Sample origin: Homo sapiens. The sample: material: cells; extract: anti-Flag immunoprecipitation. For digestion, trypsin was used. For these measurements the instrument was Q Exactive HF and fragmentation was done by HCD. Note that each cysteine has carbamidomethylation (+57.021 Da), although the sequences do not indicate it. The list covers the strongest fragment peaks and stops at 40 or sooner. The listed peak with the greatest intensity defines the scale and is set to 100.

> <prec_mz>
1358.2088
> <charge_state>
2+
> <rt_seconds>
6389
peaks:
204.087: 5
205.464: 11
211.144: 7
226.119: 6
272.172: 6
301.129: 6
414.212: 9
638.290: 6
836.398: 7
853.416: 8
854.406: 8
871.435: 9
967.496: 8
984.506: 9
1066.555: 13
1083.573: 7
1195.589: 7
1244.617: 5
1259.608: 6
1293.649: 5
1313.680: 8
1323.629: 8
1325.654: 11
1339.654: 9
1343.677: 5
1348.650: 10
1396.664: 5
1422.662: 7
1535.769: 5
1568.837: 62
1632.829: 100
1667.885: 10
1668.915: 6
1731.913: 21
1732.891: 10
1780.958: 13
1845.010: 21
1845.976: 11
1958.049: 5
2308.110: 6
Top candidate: NWINETILVPLVQEIESVSTQM[+15.9949]R (90%)
Elemental formula: C119H195N31O39S | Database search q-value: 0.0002 | Species: Homo sapiens | Neutral mass: 2714.403 Da
Fragment matches:
- 638.290: y5
- 1323.629: y11
- 1422.662: y12
- 1535.769: y13
- 1632.829: y14
- 1731.913: y15
- 1845.010: y16
- 1958.049: y17
- 301.129: b2
- 414.212: b3
- 871.435: b7
- 984.506: b8
- 1083.573: b9
- 1667.885: y15-CH4SO
- 853.416: b7-H2O
- 854.406: b7-NH3
- 967.496: b8-NH3
- 1066.555: b9-NH3
- 211.144: int(PL)